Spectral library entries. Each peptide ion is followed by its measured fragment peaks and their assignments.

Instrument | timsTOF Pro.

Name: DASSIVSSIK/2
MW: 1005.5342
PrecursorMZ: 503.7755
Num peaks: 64
186.046 27
244.125 22
255.111 13
258.992 12
274.101 18 b3
297.010 16
310.123 23
319.138 10
325.113 29
325.144 14
339.182 13
341.057 9
343.123 16 b4-H2O
347.227 15 y3
357.171 10
359.228 16
360.212 15
371.193 11
373.190 16
379.196 19
383.205 10
390.175 13
394.132 12
400.203 10
407.052 10
424.258 10
434.261 33 y4
438.232 24
447.734 11
456.204 12 b5-H2O
473.249 10
494.746 16
495.267 15 p-NH3^2
506.249 13
524.290 16
533.330 100 y5
543.278 25
554.284 15
558.312 27
559.300 12
567.306 19
592.199 10
596.316 14
607.164 11
613.320 12
626.407 11
628.406 11 y6-H2O
640.261 15
643.194 10
646.413 26 y6
648.380 12
657.267 12
692.354 10
694.389 10
704.440 12
733.451 35 y7
734.439 17
755.456 11
803.462 16 y8-NH3
820.433 10
820.469 42 y8
821.491 14
841.445 16
997.066 12
P(correct): 99%

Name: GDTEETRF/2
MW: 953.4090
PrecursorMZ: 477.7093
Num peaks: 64
201.117 14
212.038 15
226.152 9
235.118 9
236.063 13
241.128 10
243.132 10
279.181 10
282.105 10
319.107 10
336.134 13
346.668 9
358.167 9
386.661 10 b7-NH3^2
387.628 10
391.681 11 y6^2
392.192 9
398.210 13
400.521 10
405.209 14
407.851 13
417.201 9
423.234 42 y3
429.715 9
431.188 11
432.331 10
438.244 9
440.223 9
441.242 9
441.546 12
451.231 15
452.209 16
455.211 9
486.267 9
501.270 9
510.230 9
531.955 10
534.259 13
552.276 100 y4
565.754 9
580.308 9
581.258 18
601.317 15
601.331 11
603.311 9
612.211 9
635.303 9
636.296 9
636.376 9
652.354 17
657.803 9
658.865 12
663.303 8 y5-H2O
663.351 11
664.314 9
681.318 89 y5
704.369 18
704.858 28
712.350 19
764.354 11 y6-H2O
782.364 22 y6
783.370 22 y6 13C
789.332 13 b7
842.380 10
P(correct): 99%

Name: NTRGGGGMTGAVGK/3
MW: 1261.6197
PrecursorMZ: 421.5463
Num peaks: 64
204.135 17 y2
246.056 6
263.127 7 b6-H2O^2
264.122 6
267.660 5
279.139 7
291.638 7 b7-H2O^2
302.133 6
303.201 37 y3
315.179 5 internal TRG
319.037 8
345.651 6
372.206 6 b3
374.239 22 y4
376.152 5
379.169 8
391.190 8
395.203 9
409.541 8
409.869 7
414.687 12
431.260 92 y5
432.255 6
432.270 7
433.260 7
434.188 7
436.191 6 b10-H2O^2
443.214 10
445.705 7
458.226 6
459.252 9
480.264 7
488.250 6
498.241 13
504.282 6
507.250 6
509.210 9
513.278 17
519.717 6
524.221 9
528.275 7
532.309 64 y6
541.248 15
542.241 8
542.298 7
543.268 10 b6
553.915 7
555.259 15
566.228 6
572.286 52 a7
573.261 8
573.282 6
574.795 8 y13^2
580.289 6
583.261 43 b7-NH3
584.256 12
600.285 100 b7
615.239 6
663.353 8 y7
672.332 9
681.344 6
703.328 30 a8
731.322 33 b8
733.322 6
P(correct): 99%

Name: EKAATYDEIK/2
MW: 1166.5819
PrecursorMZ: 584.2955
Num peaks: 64
228.094 25
228.132 23
245.089 44
260.195 27 y2
266.123 35
277.103 24
305.139 22
311.167 45 b3-H2O
314.170 22
329.179 63 b3
330.132 26
334.666 40
355.641 35
356.705 39
389.232 23 y3
406.723 26
413.713 24
420.661 28
431.208 39
438.224 26
446.707 31
451.183 42
471.753 22
489.181 25
490.753 34
497.752 24
500.736 31
509.184 50 internal TYDE
513.778 29
519.707 24
524.261 23
527.746 28
528.724 24
528.739 24
535.803 23
536.239 30
543.262 22
550.266 49
556.276 25
559.278 22
574.728 23
575.290 86 p-H2O^2
575.792 100 p-NH3^2
576.291 100 p-NH3^2 13C
601.298 23
612.654 22
623.179 25
633.250 44
651.259 26
657.888 22
667.328 25 y5
677.351 50
691.408 28
708.352 22
714.327 25
735.361 32
749.307 25
764.851 28
768.370 22 y6
769.385 41
824.414 35
839.413 79 y7
907.474 24
910.452 52 y8
P(correct): 99%